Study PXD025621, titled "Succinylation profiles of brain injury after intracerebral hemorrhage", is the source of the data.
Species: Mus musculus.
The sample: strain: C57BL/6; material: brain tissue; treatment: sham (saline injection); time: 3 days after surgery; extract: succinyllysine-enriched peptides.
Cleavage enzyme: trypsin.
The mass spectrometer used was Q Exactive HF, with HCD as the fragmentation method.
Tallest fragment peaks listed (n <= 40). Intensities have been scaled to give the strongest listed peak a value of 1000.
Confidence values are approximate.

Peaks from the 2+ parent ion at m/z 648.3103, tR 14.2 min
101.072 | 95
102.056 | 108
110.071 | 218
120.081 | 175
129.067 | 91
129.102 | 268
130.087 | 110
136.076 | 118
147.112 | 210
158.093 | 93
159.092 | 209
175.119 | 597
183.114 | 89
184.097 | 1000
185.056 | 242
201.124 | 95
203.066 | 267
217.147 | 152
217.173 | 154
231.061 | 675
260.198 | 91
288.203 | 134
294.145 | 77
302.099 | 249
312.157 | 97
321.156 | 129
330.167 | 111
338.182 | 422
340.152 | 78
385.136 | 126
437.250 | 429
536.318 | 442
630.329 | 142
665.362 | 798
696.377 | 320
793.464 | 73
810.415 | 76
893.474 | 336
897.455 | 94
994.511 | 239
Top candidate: DDATK(+100.02)EVVYR
Confidence: highly likely, 90%
Modified residues: succinylation on K5
Matched intensity: 56%
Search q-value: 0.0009
Taxon: Mus musculus
Labelled peaks: 175.119: y1; 338.182: y2; 437.250: y3; 536.318: y4; 665.362: y5; 893.474: y6; 994.511: y7; 231.061: b2; 302.099: b3; 158.093: y1-NH3; 321.156: y2-NH3; 385.136: b4-H2O; 203.066: a2; 312.157: int TK(+100.02)-H2O; 330.167: int TK(+100.02); 102.056: imm(E); 136.076: imm(Y)